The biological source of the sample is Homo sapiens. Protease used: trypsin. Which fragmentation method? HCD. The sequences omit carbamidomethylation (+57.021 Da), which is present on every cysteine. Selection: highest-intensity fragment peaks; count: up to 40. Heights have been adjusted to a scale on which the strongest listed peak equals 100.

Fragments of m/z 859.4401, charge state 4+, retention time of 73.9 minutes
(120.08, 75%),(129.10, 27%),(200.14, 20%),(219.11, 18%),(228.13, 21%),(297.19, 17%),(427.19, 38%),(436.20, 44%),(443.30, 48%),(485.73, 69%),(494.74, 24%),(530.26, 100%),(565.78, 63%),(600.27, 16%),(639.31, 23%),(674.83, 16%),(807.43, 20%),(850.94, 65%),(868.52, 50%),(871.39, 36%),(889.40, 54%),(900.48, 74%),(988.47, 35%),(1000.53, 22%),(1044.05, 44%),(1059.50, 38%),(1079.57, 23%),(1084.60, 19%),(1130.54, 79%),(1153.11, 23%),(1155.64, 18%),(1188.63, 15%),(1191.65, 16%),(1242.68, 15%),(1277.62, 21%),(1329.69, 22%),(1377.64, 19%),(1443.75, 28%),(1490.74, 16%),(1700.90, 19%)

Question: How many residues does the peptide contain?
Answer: 34 residues in total.

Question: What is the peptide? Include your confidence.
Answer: RAEQDSTTVAAFASSLVSGLNSSASEPAKEPAKK [0.99]

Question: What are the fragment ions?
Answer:
120.08 → Imm-F
129.10 → y1-H2O
200.14 → AK internal
219.11 → AF internal
228.13 → LN internal
297.19 → PAK internal
436.20 → b8-H2O++
443.30 → y4
485.73 → b9-H2O++
494.74 → b9++
530.26 → b10++
565.78 → b11++
600.27 → b5
639.31 → b12++
674.83 → b13++
807.43 → y16++
850.94 → y17++
868.52 → y8
871.39 → b8-H2O
889.40 → b8
900.48 → y18++
988.47 → b9
1000.53 → y20++
1044.05 → y21++
1059.50 → b10
1079.57 → y22++
1084.60 → y10
1130.54 → b11
1153.11 → y23++
1155.64 → y11
1188.63 → y24++
1242.68 → y12
1277.62 → b12
1329.69 → y13
1443.75 → y14